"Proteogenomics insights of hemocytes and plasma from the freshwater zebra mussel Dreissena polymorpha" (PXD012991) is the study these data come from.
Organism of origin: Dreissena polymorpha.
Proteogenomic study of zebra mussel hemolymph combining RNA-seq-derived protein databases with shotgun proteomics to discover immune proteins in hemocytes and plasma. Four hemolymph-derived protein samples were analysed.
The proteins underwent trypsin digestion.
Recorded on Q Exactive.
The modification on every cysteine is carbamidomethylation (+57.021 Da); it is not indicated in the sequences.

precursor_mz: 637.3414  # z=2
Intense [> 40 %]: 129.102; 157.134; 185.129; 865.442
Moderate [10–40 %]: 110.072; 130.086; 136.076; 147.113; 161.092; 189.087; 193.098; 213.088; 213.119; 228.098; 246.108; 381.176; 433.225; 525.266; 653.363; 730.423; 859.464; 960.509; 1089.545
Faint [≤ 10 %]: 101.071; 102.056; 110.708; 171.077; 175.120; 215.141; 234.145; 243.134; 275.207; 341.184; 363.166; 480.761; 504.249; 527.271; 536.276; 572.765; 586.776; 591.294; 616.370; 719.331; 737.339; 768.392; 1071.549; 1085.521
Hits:
- ALETENNNLKK [confident]
Formula: C53H92N16O20
Calculated monoisotopic mass: 1272.6674 Da
Error: +0.7 ppm
Matched intensity: 51%
Bond coverage: 7 of 10
From protein: Translation elongation factor EF1B beta/delta subunit guanine nucleotide exchange domain-containing protein (DPMN_124029, A0A9D4GVE3)
Taxon: Dreissena polymorpha
Assignments: 102.06 -> imm E | 129.10 -> y1-H2O | 130.09 -> y1-NH3 | 147.11 -> y1 | 157.13 -> a2 | 185.13 -> b2 | 215.14 -> int(LE-CO) | 243.13 -> int(LE) | 275.21 -> y2 | 480.76 -> y8++ | 536.28 -> y9-H2O++ | 616.37 -> y5 | 730.42 -> y6 | 859.46 -> y7 | 960.51 -> y8 | 1071.55 -> y9-H2O | 1089.55 -> y9